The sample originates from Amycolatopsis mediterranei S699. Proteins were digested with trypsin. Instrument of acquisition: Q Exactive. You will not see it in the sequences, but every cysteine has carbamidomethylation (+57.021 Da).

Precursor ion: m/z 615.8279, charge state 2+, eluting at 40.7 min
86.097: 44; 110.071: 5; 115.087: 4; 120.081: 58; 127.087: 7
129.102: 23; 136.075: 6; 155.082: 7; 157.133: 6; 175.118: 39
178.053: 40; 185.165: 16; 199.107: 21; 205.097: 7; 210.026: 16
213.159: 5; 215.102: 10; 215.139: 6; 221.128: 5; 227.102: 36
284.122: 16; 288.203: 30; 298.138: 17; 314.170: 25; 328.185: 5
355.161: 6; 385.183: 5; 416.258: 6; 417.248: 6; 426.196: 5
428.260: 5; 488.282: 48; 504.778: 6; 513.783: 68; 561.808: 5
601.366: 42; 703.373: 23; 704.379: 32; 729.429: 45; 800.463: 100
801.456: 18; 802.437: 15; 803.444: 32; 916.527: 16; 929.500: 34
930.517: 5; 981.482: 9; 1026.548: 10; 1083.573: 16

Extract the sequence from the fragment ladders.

A precursor at m/z 615.8279 with charge 2+ means a neutral mass of 1229.641 Da.

From a start of water plus a proton (19.018), the y ions read from the C-terminal end:
y1 175.118: +156.100 = R
y2 288.203: +113.085 = L/I
y3 417.248: +129.045 = E
y4 488.282: +71.034 = A
y5 601.366: +113.084 = L/I
y6 729.429: +128.063 = Q
y7 800.463: +71.034 = A
y8 929.500: +129.037 = E
y9 1026.548: +97.048 = P
y10 1083.573: +57.025 = G
From: last y ion; to: whole peptide (MH+); difference: 147.08 = F

The assignment is FGPEAQIAEIR, and calculation gives its mass as 1229.640 Da. The masses do not tell L from I, so that choice is not read from the ladders.

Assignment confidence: very strong, 99%
Marked peaks:
- 86.097: Imm-L/I
- 120.081: Imm-F
- 127.087: internal GP-CO
- 155.082: internal GP
- 175.118: y1
- 199.107: internal PE-CO
- 205.097: b2
- 227.102: internal PE
- 284.122: internal GPE
- 288.203: y2
- 298.138: internal PEA
- 355.161: internal GPEA
- 417.248: y3
- 426.196: internal PEAQ
- 488.282: y4
- 504.778: y9-H2O(2+)
- 513.783: y9(2+)
- 601.366: y5
- 729.429: y6
- 800.463: y7
- 929.500: y8
- 1026.548: y9
- 1083.573: y10
Looks chimeric with: VDVLVATDVAAR, charge 2, m/z 614.85; its peaks: b2 215.102, b3 314.170, y4 416.258, y7 703.373, y8 802.437